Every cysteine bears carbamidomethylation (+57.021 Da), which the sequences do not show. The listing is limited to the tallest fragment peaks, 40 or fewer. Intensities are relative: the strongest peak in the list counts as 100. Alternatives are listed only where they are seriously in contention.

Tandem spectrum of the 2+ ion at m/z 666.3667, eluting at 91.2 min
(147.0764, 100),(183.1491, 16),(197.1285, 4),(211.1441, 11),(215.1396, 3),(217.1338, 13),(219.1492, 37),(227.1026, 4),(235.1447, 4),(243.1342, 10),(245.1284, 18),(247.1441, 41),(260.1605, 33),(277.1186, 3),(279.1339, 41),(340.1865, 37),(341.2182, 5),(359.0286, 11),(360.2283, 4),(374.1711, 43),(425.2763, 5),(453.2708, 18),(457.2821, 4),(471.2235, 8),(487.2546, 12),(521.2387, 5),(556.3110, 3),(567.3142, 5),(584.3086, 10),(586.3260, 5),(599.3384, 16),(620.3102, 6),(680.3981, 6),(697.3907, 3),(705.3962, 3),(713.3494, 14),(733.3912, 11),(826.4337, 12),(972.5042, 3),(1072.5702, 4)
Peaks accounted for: 147.08 -> y1+, 183.15 -> int. LP-CO, 211.14 -> int. LP, 217.13 -> int. PF-CO, 219.15 -> a2+, 227.10 -> int. EP, 243.13 -> y2-NH3+, 245.13 -> int. PF, 247.14 -> b2+, 260.16 -> y2+, 277.12 -> int. FE, 340.19 -> int. EPI, 360.23 -> b3+, 374.17 -> int. PFE, 453.27 -> int. PIEL, 457.28 -> b4+, 471.22 -> int. PFEP, 487.25 -> int. LPFE, 584.31 -> int. PFEPI, 599.34 -> y5+, 705.40 -> a6+, 713.35 -> int. PFEPIE, 733.39 -> b6+, 972.50 -> y8+, 1072.57 -> b9+
Possible peptides:
* FVLPFEPIELQ [99%]
PTMs: none
Formula: C66H98N12O17
Precursor error: +1.2 ppm
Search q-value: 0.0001
Protein match: Gfo/Idh/MocA-like oxidoreductase N-terminal domain-containing protein (EHI_121900, C4M5D6)
Order not shown by the fragments: F1-V2, F5-E6, P7-E9

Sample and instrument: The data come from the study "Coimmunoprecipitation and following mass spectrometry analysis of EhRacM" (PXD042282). The analysed material came from Entamoeba histolytica HM-1:IMSS. Recorded for this sample: strain: HM-1:IMSS; material: trophozoites; genotype: HA-EhRacM overexpression; treatment: DSP crosslinking; medium: BIS medium; extract: anti-HA co-immunoprecipitation eluate. Proteins were proteolysed with trypsin. The mass spectrometer was Orbitrap Fusion Lumos.